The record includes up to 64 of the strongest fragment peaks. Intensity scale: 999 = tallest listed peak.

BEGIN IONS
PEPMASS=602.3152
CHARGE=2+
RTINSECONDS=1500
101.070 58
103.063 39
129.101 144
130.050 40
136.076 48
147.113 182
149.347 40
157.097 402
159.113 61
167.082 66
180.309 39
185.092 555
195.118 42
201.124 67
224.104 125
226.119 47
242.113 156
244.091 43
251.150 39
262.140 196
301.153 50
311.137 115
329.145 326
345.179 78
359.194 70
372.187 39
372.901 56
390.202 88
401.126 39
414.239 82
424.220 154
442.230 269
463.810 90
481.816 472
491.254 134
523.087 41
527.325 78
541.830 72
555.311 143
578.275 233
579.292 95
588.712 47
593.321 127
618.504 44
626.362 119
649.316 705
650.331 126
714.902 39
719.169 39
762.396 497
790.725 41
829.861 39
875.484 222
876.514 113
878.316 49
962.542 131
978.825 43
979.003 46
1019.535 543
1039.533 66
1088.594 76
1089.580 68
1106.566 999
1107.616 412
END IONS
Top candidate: PSGSLIASTQDK 99%
Modified residues: none
Chemical formula: C50H86N14O20
Theoretical neutral mass: 1202.6143 Da
Source protein: Elongator complex protein 1 (ELP1, O95163)
Residues: 248-259
Protein's organism: Homo sapiens
Precursor neutral mass: 1202.616 Da
Residues whose order the peaks leave open: none
What each peak is:
y1	147.113
y2	262.140
y3	390.202
y4	491.254
y5	578.275
y6	649.316
y7	762.396
y8	875.484
y10	1019.535
y11	1106.566
b2	185.092
b3	242.113
b4	329.145
b5	442.230
b6	555.311
y1-H2O	129.101
y3-H2O	372.187
b2-H2O	167.082
b3-H2O	224.104
b4-H2O	311.137
b5-H2O	424.220
a2	157.097
a4	301.153
internal SL	201.124
internal QD	244.091
internal SGSL	345.179
imm. Q	101.070

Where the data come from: In terms of species, the sample is from Homo sapiens. The sample was digested using trypsin. The data were collected using HCD fragmentation.